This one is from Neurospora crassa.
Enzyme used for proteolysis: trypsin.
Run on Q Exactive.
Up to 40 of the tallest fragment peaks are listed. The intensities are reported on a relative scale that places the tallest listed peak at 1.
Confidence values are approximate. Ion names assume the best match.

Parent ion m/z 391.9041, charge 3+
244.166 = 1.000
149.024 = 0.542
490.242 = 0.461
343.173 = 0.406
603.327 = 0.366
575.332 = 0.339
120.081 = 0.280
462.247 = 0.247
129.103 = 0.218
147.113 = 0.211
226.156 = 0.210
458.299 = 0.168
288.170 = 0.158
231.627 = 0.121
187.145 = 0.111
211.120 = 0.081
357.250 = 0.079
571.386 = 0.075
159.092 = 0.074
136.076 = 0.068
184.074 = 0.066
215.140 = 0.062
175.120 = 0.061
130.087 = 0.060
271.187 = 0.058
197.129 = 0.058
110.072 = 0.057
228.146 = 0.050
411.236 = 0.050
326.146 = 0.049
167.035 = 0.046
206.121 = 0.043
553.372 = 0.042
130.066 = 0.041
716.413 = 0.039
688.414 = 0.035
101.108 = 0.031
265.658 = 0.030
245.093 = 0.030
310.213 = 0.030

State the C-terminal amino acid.
Lysine (K).

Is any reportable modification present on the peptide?
The answer is no.

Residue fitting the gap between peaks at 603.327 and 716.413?
The difference is 113.086, which corresponds to leucine or isoleucine (L/I), residue mass 113.084.

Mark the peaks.
mz,ion
147.113,y1+ +K
244.166,y2+ +P
357.250,y3+ +L
458.299,y4+ +T
571.386,y5+ +L
228.146,b2+ +AR
343.173,b3+ +D
490.242,b4+ +F
603.327,b5+ +L
716.413,b6+ +L
129.103,y1-H2O+
130.087,y1-NH3+
226.156,y2-H2O+
553.372,y5-H2O+
211.120,b2-NH3+
326.146,b3-NH3+
462.247,a4+
575.332,a5+
688.414,a6+
187.145,int. LT-CO
197.129,int. LT-H2O
215.140,int. LT
101.108,imm. K
120.081,imm. F

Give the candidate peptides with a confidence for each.
* ARDFLLTLPK, 0.99

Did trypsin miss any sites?
n = 1; after R2.